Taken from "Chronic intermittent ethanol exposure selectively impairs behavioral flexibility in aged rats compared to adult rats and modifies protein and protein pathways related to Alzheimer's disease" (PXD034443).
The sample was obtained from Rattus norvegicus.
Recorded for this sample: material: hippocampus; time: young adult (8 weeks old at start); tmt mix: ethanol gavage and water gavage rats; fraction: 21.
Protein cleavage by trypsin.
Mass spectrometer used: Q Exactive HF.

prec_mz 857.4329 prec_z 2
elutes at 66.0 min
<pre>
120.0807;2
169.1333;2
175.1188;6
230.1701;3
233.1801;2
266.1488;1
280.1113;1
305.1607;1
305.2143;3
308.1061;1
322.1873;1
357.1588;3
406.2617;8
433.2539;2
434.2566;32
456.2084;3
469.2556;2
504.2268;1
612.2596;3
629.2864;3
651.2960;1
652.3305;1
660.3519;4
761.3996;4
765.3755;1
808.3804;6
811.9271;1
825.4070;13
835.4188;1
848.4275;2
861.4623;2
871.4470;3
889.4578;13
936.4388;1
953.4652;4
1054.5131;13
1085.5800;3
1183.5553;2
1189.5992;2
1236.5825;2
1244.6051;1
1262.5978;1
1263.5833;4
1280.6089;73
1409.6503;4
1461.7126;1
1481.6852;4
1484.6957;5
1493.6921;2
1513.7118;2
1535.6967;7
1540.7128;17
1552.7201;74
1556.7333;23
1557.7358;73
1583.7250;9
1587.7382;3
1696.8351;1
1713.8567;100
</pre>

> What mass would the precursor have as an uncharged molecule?
1712.851 Da, from (m/z − 1.00728) × 2.

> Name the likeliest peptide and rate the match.
[TMTpro]-EPETQPVC[Carbamidomethyl]FFR - very strong

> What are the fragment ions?
F immonium 120.0807, y1 175.1188, y2-NH3 305.1607, tag ion 305.2143, y2 322.1873, int(PVC[Carbamidomethyl]) 357.1588, a1 406.2617, b1 434.2566, int(PETQ) 456.2084, y3 469.2556, int(PVC[Carbamidomethyl]F) 504.2268, y4-NH3 612.2596, y4 629.2864, int(PVC[Carbamidomethyl]FF) 651.2960, int(PETQPV) 652.3305, b3 660.3519, b4 761.3996, y6-NH3 808.3804, y6 825.4070, parent-H2O²⁺ 848.4275, a5 861.4623, b5-H2O 871.4470, b5 889.4578, y7-NH3 936.4388, y7 953.4652, y8 1054.5131, b7 1085.5800, y9 1183.5553, y10-H2O 1262.5978, y10-NH3 1263.5833, y10 1280.6089, parent 1713.8567

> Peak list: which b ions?
b1, b3, b4, b5 and b7.

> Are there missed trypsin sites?
No missed sites.

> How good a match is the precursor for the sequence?
The computed m/z is 857.4331; the error is therefore -0.3 ppm.